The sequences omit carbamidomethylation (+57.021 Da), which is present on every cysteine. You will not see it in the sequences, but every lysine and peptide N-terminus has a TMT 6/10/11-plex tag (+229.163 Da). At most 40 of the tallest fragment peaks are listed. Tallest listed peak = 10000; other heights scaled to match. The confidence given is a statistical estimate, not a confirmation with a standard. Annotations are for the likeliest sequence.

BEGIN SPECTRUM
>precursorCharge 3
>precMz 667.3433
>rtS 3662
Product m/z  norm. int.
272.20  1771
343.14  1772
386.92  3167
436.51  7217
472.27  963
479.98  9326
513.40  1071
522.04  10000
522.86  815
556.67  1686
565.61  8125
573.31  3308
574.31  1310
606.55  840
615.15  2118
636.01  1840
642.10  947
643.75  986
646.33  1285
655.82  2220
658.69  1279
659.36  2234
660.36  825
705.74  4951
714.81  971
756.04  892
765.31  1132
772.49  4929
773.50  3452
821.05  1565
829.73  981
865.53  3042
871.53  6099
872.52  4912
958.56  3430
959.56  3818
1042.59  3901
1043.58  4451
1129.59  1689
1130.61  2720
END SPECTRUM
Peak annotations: [(272.20, "y2"), (343.14, "y3"), (472.27, "y4"), (479.98, "b8 2+"), (522.04, "y10 2+"), (565.61, "y11 2+"), (573.31, "y5"), (574.31, "y5 M+1"), (615.15, "y12 2+"), (655.82, "b12-H2O 2+"), (659.36, "b5"), (660.36, "b5 M+1"), (714.81, "b13 2+"), (756.04, "b14-H2O 2+"), (765.31, "b14 2+"), (772.49, "b6"), (773.50, "y7"), (829.73, "b15 2+"), (871.53, "b7"), (958.56, "b8"), (1042.59, "y10"), (1129.59, "y11")]
Match: DGGEALVSPDGTVTEAPR
Reliability: very high
Other candidates: none close
PTMs: only the fixed ones | Monoisotopic mass: 1999.0061 Da | Precursor error: +1.0 ppm | Matched intensity: 61% | Backbone bonds with an ion: 9 of 17 | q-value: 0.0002 | Protein match: Adenosylhomocysteinase 3 (AHCYL2, Q96HN2) | Position in protein: 100-117 | Measured neutral mass: 1999.008 Da

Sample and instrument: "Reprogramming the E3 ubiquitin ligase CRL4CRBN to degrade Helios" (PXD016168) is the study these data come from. Sample species: Homo sapiens. Experimental condition: run type: fraction series; strain: Jurkat; material: cells; health: T-cell acute lymphoblastic leukemia cell line; time: 4 hours; tmt channels: vehicle (DMSO) x3, ALV1 1 µM, ALV2 1 µM; fraction: 23. Digestion of the proteins employed trypsin. Fragment spectra were generated by CID and measured on Orbitrap Fusion Lumos. Fragment masses are of low resolution, good to about 0.5 m/z.